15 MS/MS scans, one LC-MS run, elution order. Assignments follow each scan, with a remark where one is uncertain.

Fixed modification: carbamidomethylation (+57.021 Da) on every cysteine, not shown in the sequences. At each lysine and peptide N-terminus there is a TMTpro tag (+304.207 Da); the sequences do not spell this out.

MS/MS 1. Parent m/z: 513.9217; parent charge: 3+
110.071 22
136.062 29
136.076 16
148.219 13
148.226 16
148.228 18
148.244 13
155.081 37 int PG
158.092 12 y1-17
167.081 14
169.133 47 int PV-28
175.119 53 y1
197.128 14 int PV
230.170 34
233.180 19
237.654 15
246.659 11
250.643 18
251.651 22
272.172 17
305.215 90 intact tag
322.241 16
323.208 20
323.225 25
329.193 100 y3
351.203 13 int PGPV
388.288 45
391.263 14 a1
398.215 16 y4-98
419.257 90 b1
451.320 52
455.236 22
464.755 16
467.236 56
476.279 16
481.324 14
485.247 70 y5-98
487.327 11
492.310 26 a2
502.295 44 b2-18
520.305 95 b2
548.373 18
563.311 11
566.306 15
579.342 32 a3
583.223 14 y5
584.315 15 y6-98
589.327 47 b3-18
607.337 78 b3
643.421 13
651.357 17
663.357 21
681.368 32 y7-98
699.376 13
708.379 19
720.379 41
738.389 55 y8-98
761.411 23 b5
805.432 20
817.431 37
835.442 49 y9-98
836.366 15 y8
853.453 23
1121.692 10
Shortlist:
- NTSPGPVSS(+79.97)PGR (0.95)
Modified residues: phosphorylation on S9
Calculated mass: 1538.7415 Da
Explained intensity: 57%
Neutral mass: 1538.743 Da

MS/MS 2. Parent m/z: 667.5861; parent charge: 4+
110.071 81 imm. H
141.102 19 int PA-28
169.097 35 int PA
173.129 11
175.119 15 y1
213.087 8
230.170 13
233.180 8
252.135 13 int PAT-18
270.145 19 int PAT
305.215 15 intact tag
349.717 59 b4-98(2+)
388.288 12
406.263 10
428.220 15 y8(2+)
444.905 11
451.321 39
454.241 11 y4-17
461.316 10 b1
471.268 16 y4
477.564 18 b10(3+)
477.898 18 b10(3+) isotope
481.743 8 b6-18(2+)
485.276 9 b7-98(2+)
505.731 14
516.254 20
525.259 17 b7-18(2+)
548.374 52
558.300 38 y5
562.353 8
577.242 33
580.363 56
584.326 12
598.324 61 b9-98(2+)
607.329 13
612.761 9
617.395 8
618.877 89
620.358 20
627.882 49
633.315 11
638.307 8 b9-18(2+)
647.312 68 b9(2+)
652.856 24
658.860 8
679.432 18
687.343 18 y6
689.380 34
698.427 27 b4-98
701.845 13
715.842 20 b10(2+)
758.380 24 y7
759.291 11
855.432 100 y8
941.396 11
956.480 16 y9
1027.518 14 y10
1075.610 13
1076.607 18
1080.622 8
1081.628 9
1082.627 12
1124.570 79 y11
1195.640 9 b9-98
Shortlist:
- RPAS(+79.97)PSSPEHLPATPAESPAQR (0.98)
Modified residues: phosphorylation on S4
Calculated mass: 2666.3138 Da
Explained intensity: 56%
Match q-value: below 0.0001
Neutral mass: 2666.315 Da

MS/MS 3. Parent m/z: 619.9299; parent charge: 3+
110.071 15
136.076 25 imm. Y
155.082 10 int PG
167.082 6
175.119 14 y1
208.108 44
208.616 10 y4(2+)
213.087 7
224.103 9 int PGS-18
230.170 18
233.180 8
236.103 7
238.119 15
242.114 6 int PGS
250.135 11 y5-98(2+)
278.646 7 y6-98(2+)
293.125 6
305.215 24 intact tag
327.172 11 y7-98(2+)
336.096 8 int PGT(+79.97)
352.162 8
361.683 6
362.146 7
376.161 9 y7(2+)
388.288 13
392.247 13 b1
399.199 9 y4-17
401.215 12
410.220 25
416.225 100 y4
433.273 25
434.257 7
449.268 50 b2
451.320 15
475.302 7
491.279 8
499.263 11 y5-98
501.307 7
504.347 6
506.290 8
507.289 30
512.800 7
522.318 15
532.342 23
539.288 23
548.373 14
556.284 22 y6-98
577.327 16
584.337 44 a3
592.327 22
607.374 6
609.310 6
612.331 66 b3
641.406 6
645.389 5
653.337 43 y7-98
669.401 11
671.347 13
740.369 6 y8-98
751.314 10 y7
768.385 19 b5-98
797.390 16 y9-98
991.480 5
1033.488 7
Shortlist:
- SGYSS(+79.97)PGSPGT(+79.97)PGSR (0.85)
- SGYS(+79.97)SPGSPGT(+79.97)PGSR (0.10)
Modified residues: phosphorylation on S5 and phosphorylation on T11
Calculated mass: 1856.7668 Da
Explained intensity: 53%
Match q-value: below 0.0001
Neutral mass: 1856.768 Da

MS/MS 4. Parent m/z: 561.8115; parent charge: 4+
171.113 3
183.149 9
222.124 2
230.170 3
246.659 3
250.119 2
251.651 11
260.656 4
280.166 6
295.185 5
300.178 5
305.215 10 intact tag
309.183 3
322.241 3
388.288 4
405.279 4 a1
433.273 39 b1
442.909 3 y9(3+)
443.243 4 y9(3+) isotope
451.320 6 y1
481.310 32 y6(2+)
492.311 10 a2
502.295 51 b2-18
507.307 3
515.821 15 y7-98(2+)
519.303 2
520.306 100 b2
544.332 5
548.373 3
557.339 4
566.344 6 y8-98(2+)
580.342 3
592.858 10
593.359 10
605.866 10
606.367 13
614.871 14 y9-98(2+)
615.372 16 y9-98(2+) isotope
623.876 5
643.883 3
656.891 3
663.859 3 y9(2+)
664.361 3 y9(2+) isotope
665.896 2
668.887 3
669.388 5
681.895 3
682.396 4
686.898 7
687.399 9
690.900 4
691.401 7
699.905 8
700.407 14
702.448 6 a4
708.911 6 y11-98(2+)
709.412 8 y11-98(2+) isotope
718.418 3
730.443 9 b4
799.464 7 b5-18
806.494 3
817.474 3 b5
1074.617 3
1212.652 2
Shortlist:
- QSPISTPTS(+79.97)PGSLRK (0.95)
Modified residues: phosphorylation on S9
Calculated mass: 2243.2172 Da
Explained intensity: 62%
Neutral mass: 2243.217 Da

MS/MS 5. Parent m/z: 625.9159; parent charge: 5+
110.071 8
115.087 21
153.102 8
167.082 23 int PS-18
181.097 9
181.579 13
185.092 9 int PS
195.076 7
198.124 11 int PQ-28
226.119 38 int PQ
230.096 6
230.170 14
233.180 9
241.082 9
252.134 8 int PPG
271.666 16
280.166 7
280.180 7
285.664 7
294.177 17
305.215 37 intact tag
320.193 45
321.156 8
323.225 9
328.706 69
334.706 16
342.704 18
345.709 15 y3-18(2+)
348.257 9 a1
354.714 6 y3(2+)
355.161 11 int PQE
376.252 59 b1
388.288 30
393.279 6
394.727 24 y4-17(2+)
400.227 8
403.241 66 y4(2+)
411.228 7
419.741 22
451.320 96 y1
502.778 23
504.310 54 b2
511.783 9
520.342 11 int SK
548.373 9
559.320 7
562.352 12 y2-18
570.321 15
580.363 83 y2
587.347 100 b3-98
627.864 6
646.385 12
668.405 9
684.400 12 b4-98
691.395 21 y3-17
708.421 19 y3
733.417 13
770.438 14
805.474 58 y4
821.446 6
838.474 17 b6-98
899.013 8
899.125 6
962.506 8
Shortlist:
- AQT(+79.97)PPGPSLSGSKS(+79.97)PCPQEK (0.60)
- AQT(+79.97)PPGPSLS(+79.97)GSKSPCPQEK (0.15)
- AQT(+79.97)PPGPSLSGS(+79.97)KSPCPQEK (0.10)
- other (0.15)
Neutral mass: 3124.543 Da

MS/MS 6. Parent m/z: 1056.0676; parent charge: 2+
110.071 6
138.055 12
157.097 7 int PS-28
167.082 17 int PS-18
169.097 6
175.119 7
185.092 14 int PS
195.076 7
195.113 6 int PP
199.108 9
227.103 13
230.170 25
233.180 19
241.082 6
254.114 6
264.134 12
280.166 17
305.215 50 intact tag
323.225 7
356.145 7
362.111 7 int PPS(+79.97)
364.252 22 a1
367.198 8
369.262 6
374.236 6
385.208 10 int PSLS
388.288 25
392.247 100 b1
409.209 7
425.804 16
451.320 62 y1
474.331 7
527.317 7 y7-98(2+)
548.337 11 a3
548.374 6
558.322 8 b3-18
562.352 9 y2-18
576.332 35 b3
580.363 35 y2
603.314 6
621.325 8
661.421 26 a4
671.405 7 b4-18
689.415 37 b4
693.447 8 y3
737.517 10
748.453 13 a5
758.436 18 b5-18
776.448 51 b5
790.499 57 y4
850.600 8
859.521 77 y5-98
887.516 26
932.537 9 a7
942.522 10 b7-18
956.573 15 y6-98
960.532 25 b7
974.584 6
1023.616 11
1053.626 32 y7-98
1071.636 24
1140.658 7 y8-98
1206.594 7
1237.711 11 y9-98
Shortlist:
- SPSLSPSPPS(+79.97)PLEK (0.85)
- SPSLSPS(+79.97)PPSPLEK (0.15)
Modified residues: phosphorylation on S10
Calculated mass: 2110.1208 Da
Explained intensity: 70%
Neutral mass: 2110.121 Da

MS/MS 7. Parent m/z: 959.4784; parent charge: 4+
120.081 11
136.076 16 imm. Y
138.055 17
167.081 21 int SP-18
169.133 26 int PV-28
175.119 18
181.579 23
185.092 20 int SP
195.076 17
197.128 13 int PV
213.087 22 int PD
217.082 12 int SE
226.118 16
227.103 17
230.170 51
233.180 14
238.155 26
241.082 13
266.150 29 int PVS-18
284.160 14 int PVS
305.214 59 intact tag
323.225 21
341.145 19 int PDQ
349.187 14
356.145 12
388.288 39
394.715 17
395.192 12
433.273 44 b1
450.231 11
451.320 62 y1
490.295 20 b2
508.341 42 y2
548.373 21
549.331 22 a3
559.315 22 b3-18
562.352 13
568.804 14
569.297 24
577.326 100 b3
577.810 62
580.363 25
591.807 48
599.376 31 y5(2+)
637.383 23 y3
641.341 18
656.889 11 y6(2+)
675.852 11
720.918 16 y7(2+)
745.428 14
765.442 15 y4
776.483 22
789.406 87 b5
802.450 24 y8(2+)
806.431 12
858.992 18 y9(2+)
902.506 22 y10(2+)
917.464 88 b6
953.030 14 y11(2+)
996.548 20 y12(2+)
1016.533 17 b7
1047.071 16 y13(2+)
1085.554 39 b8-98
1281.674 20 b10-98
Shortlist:
- QGSPDQVS(+79.97)PVSEM(+15.99)TSTSLYQDKQEGK (0.99)
Modified residues: phosphorylation on S8 and oxidation on M13
Calculated mass: 3833.8852 Da
Explained intensity: 62%
Neutral mass: 3833.884 Da

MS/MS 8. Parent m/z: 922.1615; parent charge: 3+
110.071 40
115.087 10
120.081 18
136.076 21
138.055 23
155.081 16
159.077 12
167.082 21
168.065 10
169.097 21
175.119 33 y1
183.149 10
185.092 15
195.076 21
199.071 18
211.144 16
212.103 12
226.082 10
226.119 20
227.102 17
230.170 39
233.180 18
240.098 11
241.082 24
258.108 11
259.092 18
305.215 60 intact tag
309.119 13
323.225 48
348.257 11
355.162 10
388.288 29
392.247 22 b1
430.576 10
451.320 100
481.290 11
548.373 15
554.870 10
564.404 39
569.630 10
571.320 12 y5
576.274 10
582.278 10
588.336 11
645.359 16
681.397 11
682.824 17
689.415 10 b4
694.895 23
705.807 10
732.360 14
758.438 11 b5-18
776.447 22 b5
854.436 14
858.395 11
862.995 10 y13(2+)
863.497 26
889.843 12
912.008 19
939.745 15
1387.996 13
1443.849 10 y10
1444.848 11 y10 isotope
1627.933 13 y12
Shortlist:
- SPSLSPS(+79.97)PPSPLEKTPLGER (0.85)
- SPSLS(+79.97)PSPPSPLEKTPLGER (0.05)
Modified residues: phosphorylation on S7
Calculated mass: 2763.4705 Da
Explained intensity: 18%
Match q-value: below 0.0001
Neutral mass: 2763.463 Da

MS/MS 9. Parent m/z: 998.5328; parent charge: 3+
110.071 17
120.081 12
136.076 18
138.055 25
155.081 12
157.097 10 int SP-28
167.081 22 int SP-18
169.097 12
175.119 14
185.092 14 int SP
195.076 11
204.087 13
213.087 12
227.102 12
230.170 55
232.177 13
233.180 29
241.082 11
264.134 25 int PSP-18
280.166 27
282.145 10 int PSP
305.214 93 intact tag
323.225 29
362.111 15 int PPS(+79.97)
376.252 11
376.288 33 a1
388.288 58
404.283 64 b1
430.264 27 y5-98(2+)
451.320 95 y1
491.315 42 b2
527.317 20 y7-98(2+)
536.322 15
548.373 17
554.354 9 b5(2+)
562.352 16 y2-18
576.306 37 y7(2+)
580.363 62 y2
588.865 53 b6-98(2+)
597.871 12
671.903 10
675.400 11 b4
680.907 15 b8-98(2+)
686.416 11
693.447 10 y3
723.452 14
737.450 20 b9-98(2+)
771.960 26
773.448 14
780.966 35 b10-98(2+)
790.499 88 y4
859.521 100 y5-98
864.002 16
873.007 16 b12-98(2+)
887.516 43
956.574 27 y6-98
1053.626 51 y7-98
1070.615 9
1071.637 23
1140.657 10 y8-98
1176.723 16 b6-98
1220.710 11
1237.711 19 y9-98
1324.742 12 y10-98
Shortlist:
- VSPSKS(+79.97)PSLSPSPPS(+79.97)PLEK (0.90)
- VSPSKSPS(+79.97)LSPSPPS(+79.97)PLEK (0.05)
Modified residues: phosphorylation on S6 and phosphorylation on S15
Calculated mass: 2992.5745 Da
Explained intensity: 64%
Neutral mass: 2992.577 Da

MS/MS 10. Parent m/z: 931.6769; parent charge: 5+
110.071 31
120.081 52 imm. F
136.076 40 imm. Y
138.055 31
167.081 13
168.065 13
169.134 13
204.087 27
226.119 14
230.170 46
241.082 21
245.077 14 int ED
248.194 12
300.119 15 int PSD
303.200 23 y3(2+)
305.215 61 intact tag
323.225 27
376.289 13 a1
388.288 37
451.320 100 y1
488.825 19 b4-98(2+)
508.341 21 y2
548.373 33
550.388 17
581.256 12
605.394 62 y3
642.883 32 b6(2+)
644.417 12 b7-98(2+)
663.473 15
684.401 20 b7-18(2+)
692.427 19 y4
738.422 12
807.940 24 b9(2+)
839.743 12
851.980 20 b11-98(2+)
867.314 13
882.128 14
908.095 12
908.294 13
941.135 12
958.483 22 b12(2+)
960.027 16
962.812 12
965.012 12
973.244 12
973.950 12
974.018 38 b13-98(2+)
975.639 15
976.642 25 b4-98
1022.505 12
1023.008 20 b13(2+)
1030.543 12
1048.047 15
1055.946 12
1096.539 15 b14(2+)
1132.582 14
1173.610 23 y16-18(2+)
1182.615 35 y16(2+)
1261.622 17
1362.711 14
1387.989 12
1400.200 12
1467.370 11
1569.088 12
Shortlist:
- VKAS(+79.97)PITNDGEDEFVPSDGLDKDEYTFSPGK (0.90)
Modified residues: phosphorylation on S4
Calculated mass: 4653.3521 Da
Explained intensity: 52%
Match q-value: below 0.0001
Neutral mass: 4653.348 Da

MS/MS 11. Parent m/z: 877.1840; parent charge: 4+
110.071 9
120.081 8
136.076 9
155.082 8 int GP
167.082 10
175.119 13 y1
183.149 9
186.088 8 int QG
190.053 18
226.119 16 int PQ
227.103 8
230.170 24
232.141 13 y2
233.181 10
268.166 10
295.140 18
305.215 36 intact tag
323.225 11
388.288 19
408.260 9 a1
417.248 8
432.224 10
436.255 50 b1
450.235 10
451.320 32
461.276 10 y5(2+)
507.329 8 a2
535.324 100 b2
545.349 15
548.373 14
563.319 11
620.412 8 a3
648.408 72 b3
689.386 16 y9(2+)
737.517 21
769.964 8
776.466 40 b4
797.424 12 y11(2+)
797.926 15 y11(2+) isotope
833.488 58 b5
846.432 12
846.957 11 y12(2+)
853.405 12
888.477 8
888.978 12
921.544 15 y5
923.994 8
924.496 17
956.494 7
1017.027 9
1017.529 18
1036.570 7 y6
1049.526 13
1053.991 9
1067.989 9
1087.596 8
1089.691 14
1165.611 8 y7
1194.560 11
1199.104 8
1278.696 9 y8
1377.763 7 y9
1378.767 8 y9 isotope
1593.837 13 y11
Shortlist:
- MVIQGPSS(+79.97)PQGEAM(+15.99)VTDVLEDQKEGR (0.85)
- MVIQGPS(+79.97)SPQGEAM(+15.99)VTDVLEDQKEGR (0.15)
Modified residues: phosphorylation on S8 and oxidation on M14
Calculated mass: 3504.7127 Da
Explained intensity: 55%
Neutral mass: 3504.707 Da

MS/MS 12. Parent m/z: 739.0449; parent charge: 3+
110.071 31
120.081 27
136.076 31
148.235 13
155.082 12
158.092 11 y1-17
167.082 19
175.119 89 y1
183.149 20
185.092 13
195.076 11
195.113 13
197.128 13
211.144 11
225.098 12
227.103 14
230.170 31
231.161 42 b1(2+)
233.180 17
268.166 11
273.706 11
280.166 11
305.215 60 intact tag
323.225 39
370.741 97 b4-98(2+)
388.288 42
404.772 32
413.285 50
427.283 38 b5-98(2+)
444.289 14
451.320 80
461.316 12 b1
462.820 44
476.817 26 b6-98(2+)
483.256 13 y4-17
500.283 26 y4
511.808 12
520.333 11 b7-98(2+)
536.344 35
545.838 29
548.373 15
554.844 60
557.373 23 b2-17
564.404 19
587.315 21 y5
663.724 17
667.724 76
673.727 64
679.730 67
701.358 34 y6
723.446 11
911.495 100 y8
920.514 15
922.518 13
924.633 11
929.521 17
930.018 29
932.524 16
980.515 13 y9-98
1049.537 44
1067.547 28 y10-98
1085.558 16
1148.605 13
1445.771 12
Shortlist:
- RIPS(+79.97)IVSS(+79.97)PLNSPLDR (0.99)
Modified residues: phosphorylation on S4 and phosphorylation on S8
Calculated mass: 2214.1135 Da
Explained intensity: 35%
Neutral mass: 2214.113 Da

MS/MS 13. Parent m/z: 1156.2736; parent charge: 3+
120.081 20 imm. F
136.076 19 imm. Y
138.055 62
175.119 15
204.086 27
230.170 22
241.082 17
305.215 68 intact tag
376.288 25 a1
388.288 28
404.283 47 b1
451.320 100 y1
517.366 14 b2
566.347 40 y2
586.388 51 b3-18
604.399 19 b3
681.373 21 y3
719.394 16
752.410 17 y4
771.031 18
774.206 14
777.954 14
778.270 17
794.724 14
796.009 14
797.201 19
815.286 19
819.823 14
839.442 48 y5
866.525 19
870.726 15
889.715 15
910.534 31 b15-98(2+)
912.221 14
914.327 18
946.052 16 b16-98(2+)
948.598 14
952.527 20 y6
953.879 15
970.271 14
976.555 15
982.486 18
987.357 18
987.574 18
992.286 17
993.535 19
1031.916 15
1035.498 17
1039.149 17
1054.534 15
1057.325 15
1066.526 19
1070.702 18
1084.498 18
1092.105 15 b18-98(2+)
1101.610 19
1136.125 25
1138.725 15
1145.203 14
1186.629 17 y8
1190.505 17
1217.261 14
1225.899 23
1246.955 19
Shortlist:
- VLSPLRSPPLIGSES(+79.97)AYESFLSADDK (0.40)
- VLSPLRS(+79.97)PPLIGSESAYESFLSADDK (0.25)
- VLSPLRSPPLIGS(+79.97)ESAYESFLSADDK (0.15)
- VLS(+79.97)PLRSPPLIGSESAYESFLSADDK (0.05)
Neutral mass: 3465.799 Da

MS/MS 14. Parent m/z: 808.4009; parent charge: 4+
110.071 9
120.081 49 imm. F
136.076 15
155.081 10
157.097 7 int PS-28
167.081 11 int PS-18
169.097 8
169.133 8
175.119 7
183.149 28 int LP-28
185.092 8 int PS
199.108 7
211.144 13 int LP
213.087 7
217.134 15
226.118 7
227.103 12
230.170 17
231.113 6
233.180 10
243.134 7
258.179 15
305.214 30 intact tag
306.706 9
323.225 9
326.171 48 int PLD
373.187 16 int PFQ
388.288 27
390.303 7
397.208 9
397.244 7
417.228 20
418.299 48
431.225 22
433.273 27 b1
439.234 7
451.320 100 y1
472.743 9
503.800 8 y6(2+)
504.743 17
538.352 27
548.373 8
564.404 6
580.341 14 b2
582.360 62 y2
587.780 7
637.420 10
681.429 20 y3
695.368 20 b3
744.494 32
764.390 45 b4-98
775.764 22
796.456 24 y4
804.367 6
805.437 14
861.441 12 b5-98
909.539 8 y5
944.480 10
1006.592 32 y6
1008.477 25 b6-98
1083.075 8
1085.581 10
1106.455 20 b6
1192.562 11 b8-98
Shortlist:
- QFDS(+79.97)PM(+15.99)PSPFQGGSFTLPLDVMK (0.99)
Modified residues: phosphorylation on S4 and oxidation on M6
Calculated mass: 3229.5726 Da
Explained intensity: 56%
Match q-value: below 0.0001
Neutral mass: 3229.574 Da

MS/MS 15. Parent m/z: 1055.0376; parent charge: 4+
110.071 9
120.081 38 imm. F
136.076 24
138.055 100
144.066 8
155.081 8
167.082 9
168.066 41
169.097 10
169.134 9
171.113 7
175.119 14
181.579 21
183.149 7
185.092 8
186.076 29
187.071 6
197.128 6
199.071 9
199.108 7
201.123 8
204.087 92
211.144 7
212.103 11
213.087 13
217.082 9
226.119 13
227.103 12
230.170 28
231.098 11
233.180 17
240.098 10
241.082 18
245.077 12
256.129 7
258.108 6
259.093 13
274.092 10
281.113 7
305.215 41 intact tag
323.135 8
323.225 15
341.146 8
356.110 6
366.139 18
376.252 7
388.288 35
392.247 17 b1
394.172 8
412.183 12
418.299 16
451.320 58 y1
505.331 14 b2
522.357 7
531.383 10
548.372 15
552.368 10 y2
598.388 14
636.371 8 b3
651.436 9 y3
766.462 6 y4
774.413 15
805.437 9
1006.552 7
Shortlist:
- SLMS(+79.97)S(+79.97)PEDLTKDFEELKAEEVDVTK (0.75)
- SLMSS(+79.97)PEDLT(+79.97)KDFEELKAEEVDVTK (0.10)
- other (0.15)
Neutral mass: 4216.121 Da

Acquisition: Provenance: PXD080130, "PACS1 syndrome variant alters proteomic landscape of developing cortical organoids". The sample derives from Homo sapiens. Sample details: material: cortical organoids. Protein digestion was performed with trypsin. The fragmentation method was HCD, and the measurements were made on Orbitrap Fusion Lumos.